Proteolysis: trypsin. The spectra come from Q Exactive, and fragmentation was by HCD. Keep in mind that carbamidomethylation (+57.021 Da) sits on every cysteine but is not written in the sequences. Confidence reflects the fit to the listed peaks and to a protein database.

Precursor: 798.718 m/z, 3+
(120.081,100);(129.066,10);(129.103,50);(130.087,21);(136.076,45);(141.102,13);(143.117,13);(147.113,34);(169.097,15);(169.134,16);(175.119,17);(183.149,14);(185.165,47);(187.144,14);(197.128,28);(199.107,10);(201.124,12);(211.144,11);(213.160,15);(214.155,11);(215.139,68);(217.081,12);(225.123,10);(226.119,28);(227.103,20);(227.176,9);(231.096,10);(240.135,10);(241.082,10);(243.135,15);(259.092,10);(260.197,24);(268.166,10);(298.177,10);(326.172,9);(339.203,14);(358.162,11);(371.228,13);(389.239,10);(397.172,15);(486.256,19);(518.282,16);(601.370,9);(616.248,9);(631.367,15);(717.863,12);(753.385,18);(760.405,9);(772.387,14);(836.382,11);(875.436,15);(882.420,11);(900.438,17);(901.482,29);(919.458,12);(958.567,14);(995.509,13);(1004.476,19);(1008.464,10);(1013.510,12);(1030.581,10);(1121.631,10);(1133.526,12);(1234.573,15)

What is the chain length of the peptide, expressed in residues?
20 residues in total.

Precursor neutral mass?
2393.132 Da, i.e. (m/z − 1.00728) × 3.

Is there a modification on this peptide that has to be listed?
Negative.

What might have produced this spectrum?
EIGDIKDEIFTEEDELEEIK
Conf.: 99%

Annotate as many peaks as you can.
120.081 Imm-F, 129.103 y1-H2O, 130.087 y1-NH3, 147.113 y1, 215.139 a2, 225.123 b2-H2O, 231.096 int. TE, 241.082 int. EE-H2O, 243.135 b2, 259.092 int. EE, 260.197 y2, 358.162 int. DEI, 371.228 y3-H2O, 389.239 y3, 397.172 b4-H2O, 486.256 int. IKDE, 518.282 y4, 631.367 y5, 753.385 b7-H2O, 760.405 y6, 875.436 y7, 882.420 b8-H2O, 900.438 b8, 995.509 b9-H2O, 1004.476 y8, 1013.510 b9, 1133.526 y9, 1234.573 y10